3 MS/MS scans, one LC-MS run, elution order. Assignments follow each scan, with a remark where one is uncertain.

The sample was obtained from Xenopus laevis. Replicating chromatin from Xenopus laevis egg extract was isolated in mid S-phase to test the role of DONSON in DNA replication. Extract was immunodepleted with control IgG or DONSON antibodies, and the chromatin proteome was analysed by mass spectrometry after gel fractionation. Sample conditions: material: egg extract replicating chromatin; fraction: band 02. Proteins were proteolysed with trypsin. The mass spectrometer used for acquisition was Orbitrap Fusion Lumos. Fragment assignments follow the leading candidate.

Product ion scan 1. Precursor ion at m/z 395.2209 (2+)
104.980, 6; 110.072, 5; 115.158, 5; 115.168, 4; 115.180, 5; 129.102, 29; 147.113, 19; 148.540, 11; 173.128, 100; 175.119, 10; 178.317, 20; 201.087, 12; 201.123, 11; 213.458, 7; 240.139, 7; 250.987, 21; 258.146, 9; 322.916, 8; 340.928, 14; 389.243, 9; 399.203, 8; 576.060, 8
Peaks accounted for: none
Call: unidentified
Neutral mass: 788.427 Da

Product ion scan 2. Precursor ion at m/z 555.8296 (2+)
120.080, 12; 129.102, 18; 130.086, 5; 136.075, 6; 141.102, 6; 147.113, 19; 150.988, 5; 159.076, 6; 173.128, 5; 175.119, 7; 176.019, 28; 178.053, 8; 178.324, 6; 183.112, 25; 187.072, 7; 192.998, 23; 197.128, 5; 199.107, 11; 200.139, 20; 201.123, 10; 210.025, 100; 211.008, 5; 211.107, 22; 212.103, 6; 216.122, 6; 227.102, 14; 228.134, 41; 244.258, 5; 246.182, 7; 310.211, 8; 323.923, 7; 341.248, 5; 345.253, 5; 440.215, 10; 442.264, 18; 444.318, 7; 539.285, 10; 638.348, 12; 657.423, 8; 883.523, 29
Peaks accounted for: 129.102 y1-18, 130.086 y1-17, 147.113 y1, 200.139 a2, 211.107 b2-17, 228.134 b2, 246.182 y2, 345.253 y3, 440.215 int PENV, 442.264 y8(2+), 444.318 y4, 539.285 int PENVV, 638.348 int PENVVV, 657.423 y6, 883.523 y8
Call: INPENVVVVK
Probability: 0.95
Runners-up: none close
Formula: C50H87N13O15; Neutral mass: 1109.645 Da

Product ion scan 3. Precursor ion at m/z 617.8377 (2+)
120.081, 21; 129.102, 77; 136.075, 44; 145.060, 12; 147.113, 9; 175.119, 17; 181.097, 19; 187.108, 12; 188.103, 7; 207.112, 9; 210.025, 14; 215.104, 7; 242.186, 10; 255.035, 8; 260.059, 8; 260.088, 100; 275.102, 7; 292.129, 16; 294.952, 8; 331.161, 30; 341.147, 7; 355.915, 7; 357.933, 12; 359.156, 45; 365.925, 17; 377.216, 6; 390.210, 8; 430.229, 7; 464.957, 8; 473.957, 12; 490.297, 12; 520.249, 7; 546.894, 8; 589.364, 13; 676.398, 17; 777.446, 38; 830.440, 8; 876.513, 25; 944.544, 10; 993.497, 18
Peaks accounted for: none
Call: not identified
Neutral mass: 1233.661 Da